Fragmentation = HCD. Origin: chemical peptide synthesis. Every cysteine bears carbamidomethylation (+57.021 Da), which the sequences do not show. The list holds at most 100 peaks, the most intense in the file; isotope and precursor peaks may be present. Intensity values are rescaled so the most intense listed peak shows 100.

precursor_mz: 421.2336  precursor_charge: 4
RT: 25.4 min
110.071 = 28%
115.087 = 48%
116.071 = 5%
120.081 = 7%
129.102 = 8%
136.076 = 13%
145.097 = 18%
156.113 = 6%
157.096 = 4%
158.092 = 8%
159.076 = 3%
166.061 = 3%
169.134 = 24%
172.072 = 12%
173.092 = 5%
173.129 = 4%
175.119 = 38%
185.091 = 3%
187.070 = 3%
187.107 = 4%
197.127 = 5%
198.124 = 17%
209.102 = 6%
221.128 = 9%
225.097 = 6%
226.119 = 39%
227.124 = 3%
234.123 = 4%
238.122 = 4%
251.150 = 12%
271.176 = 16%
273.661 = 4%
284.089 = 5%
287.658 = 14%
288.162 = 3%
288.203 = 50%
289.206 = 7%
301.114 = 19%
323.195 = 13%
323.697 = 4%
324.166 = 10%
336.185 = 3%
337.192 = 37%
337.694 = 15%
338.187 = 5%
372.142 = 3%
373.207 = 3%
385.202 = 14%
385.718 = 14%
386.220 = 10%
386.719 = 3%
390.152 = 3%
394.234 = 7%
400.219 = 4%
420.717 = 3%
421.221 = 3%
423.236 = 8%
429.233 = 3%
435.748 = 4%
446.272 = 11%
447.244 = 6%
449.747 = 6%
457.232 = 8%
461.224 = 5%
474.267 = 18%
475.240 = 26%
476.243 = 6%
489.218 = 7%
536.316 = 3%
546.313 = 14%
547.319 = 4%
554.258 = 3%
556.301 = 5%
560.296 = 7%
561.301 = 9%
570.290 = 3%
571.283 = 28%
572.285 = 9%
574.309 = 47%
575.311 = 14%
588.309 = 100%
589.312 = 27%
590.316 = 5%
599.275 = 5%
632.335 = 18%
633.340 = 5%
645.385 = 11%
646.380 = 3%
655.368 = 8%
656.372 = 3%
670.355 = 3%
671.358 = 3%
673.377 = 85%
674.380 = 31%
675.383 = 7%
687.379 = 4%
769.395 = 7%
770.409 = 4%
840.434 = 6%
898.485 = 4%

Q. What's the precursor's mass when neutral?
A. Mass (neutral) 1680.905 Da, computed as (m/z − 1.00728) × 4.

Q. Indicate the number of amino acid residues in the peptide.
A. 15 residues in total.

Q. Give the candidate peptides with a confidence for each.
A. LHSHVVPQPVNGEIR
Conf.: very high
Alternative assignments: n/a

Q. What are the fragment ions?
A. 110.071 H immonium, 158.092 y1-NH3, 159.076 internal-GE-CO, 169.134 internal-VP-CO, 172.072 internal-NG, 175.119 y1, 187.070 internal-GE, 197.127 internal-VP, 198.124 internal-PQ-CO, 225.097 internal-HS, 226.119 internal-PQ, 227.124 internal-PQ 13C, 238.122 b4^2+, 251.150 b2, 271.176 y2-NH3, 287.658 b5^2+, 288.162 b5^2+ 13C, 288.203 y2, 289.206 y2 13C, 301.114 internal-NGE, 324.166 internal-SHV, 337.192 b6^2+, 337.694 b6^2+ 13C, 385.718 b7^2+, 386.220 b7^2+ 13C, 386.719 b7^2+ 13C2, 400.219 y3-NH3, 423.236 internal-SHVV, 447.244 a4, 449.747 b8^2+, 457.232 b4-H2O, 461.224 internal-HSHV, 474.267 y4, 475.240 b4, 476.243 b4 13C, 546.313 a5, 547.319 a5 13C, 556.301 b5-H2O, 571.283 y5-NH3, 572.285 y5-NH3 13C, 574.309 b5, 575.311 b5 13C, 588.309 y5, 589.312 y5 13C, 590.316 y5 13C2, 645.385 a6, 655.368 b6-H2O, 656.372 b6-H2O 13C, 670.355 y6-NH3, 671.358 y6-NH3 13C, 673.377 b6, 674.380 b6 13C, 675.383 b6 13C2, 687.379 y6, 898.485 b8

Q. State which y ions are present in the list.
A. y1, y2, y4, y5 and y6.